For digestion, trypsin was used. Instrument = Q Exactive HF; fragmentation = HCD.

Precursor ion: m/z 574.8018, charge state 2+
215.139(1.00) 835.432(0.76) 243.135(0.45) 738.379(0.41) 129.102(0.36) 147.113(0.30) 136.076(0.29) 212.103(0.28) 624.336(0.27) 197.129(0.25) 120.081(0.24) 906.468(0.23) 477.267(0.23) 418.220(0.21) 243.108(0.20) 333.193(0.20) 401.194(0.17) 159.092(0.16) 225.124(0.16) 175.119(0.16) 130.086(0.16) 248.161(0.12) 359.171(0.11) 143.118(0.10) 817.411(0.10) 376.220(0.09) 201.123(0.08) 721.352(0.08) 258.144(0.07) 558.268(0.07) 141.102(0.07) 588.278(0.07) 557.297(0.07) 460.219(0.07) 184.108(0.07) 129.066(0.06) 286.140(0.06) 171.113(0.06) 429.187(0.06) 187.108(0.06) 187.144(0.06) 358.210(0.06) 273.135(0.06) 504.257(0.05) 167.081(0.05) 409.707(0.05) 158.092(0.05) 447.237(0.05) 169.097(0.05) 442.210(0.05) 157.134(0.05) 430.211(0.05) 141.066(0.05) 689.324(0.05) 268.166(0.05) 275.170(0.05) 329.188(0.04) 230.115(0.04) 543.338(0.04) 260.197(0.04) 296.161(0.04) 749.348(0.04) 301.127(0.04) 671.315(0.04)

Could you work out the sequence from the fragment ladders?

The 2+ precursor ion, m/z 574.8018, has neutral mass 1147.589 Da.

Take water plus a proton (19.018) as the start and read the y series from the C-terminus:
y1 147.113: +128.095 = K
y2 248.161: +101.048 = T
y3 376.220: +128.059 = Q
y4 477.267: +101.047 = T
y5 624.336: +147.069 = F
y6 738.379: +114.043 = N
y7 835.432: +97.053 = P
y8 906.468: +71.036 = A
Difference between MH+ and the last y ion: 242.13 = a gap, perhaps E + L/I, or K + N

That gives [gap 242.13]APNFTQTK; these steps do not settle the rest.

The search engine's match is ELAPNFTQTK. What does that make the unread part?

Gap 242.13 -> EL (242.127)
Peptide mass: 1147.587 Da (calculated).

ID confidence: 99%
Identified fragments: a_2 (215.139), y_7 (835.432), b_2 (243.135), y_6 (738.379), y_1-H2O (129.102), y_1 (147.113), internal PN (212.103), y_5 (624.336), immonium F (120.081), y_8 (906.468), y_4 (477.267), y_7^2 (418.220), b_2-H2O (225.124), y_1-NH3 (130.086), y_2 (248.161), internal PNF (359.171), y_3 (376.220), y_6-NH3 (721.352), internal AP-CO (141.102), internal PNFTQ (588.278), internal PNFT (460.219), internal PN-CO (184.108), y_3-H2O (358.210), y_7-NH3^2 (409.707), internal AP (169.097), internal APNF (430.211), internal PNFTQT (689.324), internal TQ (230.115), b_3-H2O (296.161)